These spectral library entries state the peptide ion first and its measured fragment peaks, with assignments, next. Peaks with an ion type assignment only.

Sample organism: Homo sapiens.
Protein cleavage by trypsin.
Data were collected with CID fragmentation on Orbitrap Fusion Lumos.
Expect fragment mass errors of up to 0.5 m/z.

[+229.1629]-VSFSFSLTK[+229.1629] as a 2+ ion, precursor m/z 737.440
301.3,"15.13" [a1]
329.3,"28.97" [b1]
376.3,"56.68" [y1]
416.3,"23.57" [b2]
477.3,"32.37" [y2]
563.4,"22.71" [b3]
590.5,"16.33" [y3]
650.4,"43.50" [b4]
677.5,"48.41" [y4]
728.5,"39.21" [parent-H2O++]
797.5,"21.00" [b5]
824.6,"29.67" [y5]
884.6,"24.41" [b6]
911.7,"45.32" [y6]
997.6,"18.72" [b7]
1058.7,"32.79" [y7]
1098.6,"19.75" [b8]
1145.7,"100.00" [y8]
ID confidence: very strong

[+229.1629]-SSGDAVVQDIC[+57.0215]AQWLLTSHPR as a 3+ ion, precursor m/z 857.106
272.2,"19.03" [y2]
409.3,"14.47" [y3]
496.3,"35.91" [y4]
576.3,"22.52" [b4]
596.0,"18.85" [y10-H2O++]
597.4,"62.11" [y5]
598.3,"17.38" [y5 isotope]
647.4,"23.82" [b5]
692.5,"15.19" [y6-H2O]
710.4,"54.44" [y6]
746.5,"100.00" [b6]
747.3,"39.38" [b6 isotope]
823.5,"45.24" [y7]
845.6,"68.46" [b7]
846.5,"22.52" [b7 isotope]
874.3,"97.90" [b14++]
930.9,"23.22" [b15++]
973.5,"20.41" [b8]
974.6,"13.35" [b8 isotope]
997.8,"15.10" [y17++]
1009.6,"35.33" [y8]
1010.6,"25.68" [y8 isotope]
1088.7,"43.09" [b9]
1089.7,"29.81" [b9 isotope]
1137.7,"18.04" [y9]
1201.7,"31.32" [b10]
1208.7,"15.98" [y10]
1368.7,"24.16" [y11]
1560.8,"16.08" [b13]
ID confidence: very strong